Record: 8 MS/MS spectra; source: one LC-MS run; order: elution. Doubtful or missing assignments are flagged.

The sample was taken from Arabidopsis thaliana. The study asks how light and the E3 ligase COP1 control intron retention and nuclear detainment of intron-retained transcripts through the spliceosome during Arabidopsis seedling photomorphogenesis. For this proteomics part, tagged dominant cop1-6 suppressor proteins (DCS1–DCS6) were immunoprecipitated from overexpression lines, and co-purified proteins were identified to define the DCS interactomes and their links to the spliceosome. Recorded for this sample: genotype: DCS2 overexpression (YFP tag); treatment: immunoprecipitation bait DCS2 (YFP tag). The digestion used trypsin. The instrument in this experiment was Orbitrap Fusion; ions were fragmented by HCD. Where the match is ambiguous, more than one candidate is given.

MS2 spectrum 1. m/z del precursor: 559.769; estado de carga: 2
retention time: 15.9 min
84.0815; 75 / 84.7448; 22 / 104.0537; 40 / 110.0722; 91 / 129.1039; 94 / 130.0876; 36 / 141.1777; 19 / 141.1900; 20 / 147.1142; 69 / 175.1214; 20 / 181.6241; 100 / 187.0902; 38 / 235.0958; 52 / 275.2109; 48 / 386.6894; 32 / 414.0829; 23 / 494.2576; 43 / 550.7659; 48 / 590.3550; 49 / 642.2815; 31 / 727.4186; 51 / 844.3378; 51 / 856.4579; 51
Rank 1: no confident match

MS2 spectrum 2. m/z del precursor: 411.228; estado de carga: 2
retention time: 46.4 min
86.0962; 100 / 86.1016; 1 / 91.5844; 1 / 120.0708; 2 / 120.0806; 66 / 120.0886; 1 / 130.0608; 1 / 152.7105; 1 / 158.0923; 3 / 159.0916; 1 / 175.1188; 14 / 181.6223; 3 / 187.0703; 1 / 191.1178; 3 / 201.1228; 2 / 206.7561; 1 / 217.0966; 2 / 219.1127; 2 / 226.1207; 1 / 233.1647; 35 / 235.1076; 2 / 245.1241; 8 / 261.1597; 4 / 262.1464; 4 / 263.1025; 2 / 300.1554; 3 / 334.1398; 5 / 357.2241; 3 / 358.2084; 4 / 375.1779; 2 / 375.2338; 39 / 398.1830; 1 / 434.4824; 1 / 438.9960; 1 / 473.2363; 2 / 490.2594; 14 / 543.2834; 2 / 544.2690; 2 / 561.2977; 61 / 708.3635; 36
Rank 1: IFADLSR (confident)
Stretches of unproven order: none
What each peak is: 86.0962 is imm L/I; 120.0806 is imm F; 158.0923 is y1-NH3; 175.1188 is y1; 187.0703 is internal AD; 191.1178 is internal FA-CO; 201.1228 is internal LS; 219.1127 is internal FA; 233.1647 is a2; 245.1241 is y2-NH3; 261.1597 is b2; 262.1464 is y2; 300.1554 is internal ADL; 334.1398 is internal FAD; 357.2241 is y3-H2O; 358.2084 is y3-NH3; 375.2338 is y3; 473.2363 is y4-NH3; 490.2594 is y4; 543.2834 is y5-H2O; 544.2690 is y5-NH3; 561.2977 is y5; 708.3635 is y6

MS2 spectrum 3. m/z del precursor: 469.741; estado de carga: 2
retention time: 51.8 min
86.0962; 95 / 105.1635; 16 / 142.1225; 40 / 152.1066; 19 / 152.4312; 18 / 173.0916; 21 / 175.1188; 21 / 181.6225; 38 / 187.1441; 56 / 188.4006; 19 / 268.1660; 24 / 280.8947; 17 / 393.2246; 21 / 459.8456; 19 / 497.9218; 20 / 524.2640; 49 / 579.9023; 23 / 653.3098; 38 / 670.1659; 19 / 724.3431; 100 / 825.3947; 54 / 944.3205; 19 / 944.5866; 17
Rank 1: LTAEMAFR (confident)
Stretches of unproven order: A6-F7
What each peak is: 86.0962 is imm L/I; 173.0916 is internal TA; 175.1188 is y1; 187.1441 is a2; 268.1660 is b3-H2O; 393.2246 is y3; 524.2640 is y4; 653.3098 is y5; 724.3431 is y6; 825.3947 is y7

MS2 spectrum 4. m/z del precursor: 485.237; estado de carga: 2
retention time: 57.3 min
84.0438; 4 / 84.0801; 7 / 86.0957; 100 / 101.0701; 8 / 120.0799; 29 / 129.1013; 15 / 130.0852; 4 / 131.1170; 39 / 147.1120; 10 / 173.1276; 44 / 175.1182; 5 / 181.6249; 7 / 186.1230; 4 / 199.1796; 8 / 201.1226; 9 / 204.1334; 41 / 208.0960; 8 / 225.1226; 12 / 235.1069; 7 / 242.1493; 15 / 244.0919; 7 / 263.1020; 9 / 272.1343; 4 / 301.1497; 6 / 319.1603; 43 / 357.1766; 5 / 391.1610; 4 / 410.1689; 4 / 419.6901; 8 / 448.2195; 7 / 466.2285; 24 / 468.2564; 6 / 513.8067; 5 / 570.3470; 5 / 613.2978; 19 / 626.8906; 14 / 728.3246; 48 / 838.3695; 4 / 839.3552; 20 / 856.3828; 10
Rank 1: GIDAFFDGK (likely); or GIADFFDGK (unlikely)
What each peak is (first sequence): 84.0801 is imm K-NH3; 86.0957 is imm L/I; 120.0799 is imm F; 129.1013 is y1-H2O; 130.0852 is y1-NH3; 147.1120 is y1; 186.1230 is y2-H2O; 204.1334 is y2; 235.1069 is internal FD-CO; 263.1020 is internal FD; 301.1497 is y3-H2O; 319.1603 is y3; 357.1766 is b4; 410.1689 is internal FFD; 448.2195 is y4-H2O; 466.2285 is y4; 613.2978 is y5

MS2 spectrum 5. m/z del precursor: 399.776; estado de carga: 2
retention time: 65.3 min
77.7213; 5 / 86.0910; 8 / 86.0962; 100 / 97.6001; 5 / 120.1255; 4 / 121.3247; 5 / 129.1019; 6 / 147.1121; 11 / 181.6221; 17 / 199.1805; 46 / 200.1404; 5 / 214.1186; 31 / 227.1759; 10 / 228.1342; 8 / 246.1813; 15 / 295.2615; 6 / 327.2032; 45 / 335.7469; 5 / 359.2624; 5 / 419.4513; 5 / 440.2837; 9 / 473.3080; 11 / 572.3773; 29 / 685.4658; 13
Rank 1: LLVNLVK (probable); or ILVNIVK (unlikely)
Stretches of unproven order: none
What each peak is (first sequence): 86.0962 is imm L/I; 129.1019 is y1-H2O; 147.1121 is y1; 199.1805 is a2; 200.1404 is internal NL-CO; 214.1186 is internal VN; 227.1759 is b2; 228.1342 is internal NL; 246.1813 is y2; 327.2032 is internal LVN; 359.2624 is y3; 440.2837 is b4; 473.3080 is y4; 572.3773 is y5; 685.4658 is y6

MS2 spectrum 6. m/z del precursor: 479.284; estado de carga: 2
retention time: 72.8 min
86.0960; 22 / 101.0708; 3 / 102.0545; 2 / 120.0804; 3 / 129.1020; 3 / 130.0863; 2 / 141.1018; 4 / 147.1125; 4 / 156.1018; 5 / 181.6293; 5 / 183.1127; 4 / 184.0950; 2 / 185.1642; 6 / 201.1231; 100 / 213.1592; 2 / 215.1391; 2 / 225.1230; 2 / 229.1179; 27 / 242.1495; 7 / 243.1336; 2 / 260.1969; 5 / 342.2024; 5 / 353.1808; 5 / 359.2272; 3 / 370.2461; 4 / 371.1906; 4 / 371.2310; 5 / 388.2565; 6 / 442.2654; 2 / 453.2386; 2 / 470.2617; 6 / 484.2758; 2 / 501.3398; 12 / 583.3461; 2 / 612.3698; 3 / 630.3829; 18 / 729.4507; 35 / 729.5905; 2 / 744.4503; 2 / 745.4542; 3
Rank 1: DIVELQLK (probable)
Stretches of unproven order: D1-I2
What each peak is: 86.0960 is imm L/I; 101.0708 is imm Q; 102.0545 is imm E; 129.1020 is y1-H2O; 130.0863 is y1-NH3; 147.1125 is y1; 185.1642 is internal IV-CO; 201.1231 is a2; 213.1592 is internal IV; 215.1391 is internal EL-CO; 225.1230 is internal EL-H2O; 229.1179 is b2; 242.1495 is internal LQ; 243.1336 is internal EL; 260.1969 is y2; 342.2024 is internal IVE; 353.1808 is internal ELQ-H2O; 370.2461 is y3-H2O; 371.1906 is internal ELQ; 371.2310 is y3-NH3; 388.2565 is y3; 470.2617 is internal VELQ; 484.2758 is internal ELQL; 501.3398 is y4; 612.3698 is y5-H2O; 630.3829 is y5; 729.4507 is y6

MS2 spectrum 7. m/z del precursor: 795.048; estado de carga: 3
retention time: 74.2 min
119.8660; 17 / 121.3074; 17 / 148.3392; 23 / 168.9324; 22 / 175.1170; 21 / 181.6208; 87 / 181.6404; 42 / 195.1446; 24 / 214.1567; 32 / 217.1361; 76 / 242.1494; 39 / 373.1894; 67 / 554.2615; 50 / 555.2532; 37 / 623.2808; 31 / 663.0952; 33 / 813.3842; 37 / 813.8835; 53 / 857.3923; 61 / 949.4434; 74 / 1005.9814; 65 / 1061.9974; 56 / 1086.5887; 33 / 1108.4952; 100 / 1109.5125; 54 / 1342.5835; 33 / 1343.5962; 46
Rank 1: no reliable match

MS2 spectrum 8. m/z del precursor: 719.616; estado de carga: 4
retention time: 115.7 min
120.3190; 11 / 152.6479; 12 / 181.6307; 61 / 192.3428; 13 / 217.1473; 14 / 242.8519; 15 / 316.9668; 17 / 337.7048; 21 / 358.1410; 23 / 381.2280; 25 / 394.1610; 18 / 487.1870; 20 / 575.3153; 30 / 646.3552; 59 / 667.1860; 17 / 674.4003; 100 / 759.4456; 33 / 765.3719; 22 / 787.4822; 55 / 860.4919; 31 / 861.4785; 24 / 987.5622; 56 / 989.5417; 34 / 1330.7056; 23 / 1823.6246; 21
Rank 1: (pyro)-QRIPPVLAELNDPMEEAETIANASGVK (probable)
Stretches of unproven order: Q1-I3, P4-V6, A8-E9, L10-A17, N22-K27
What each peak is: 337.7048 is b6^2; 381.2280 is b3; 487.1870 is internal PMEE; 575.3153 is y6; 646.3552 is y7; 674.4003 is b6; 759.4456 is y8; 765.3719 is y15-NH3^2; 787.4822 is b7; 860.4919 is y9; 987.5622 is b9; 989.5417 is y10